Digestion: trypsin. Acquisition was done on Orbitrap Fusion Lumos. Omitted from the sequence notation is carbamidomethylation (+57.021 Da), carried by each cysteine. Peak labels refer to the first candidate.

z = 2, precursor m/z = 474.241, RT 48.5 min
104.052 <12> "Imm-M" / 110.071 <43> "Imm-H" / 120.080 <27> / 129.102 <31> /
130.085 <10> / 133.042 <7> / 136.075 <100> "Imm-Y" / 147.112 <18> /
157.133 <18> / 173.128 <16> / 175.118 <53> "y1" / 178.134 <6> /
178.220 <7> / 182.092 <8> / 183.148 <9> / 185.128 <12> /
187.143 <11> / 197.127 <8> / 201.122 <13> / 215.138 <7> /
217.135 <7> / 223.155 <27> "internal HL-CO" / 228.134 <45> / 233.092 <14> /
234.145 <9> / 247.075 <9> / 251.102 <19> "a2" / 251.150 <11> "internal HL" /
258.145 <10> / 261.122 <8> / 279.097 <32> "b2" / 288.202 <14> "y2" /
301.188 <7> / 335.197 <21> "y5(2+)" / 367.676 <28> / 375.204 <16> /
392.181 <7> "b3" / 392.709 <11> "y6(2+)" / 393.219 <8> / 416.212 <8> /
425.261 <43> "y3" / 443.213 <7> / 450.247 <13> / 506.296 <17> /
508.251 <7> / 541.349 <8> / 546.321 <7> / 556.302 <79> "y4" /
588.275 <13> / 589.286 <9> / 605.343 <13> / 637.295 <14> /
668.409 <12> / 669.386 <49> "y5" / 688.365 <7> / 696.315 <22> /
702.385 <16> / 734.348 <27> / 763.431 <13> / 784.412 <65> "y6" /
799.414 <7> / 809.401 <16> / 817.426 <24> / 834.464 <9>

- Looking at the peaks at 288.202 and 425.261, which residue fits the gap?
  The spacing of 137.059 matches histidine (H), whose residue mass is 137.059.

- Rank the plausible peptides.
  YDIMHLR
Est. probability: 0.99

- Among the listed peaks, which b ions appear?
  b2 and b3.

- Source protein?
  NADH dehydrogenase [ubiquinone] 1 alpha subcomplex subunit 9, mitochondrial (NDUFA9, Q16795), residues 89 to 95.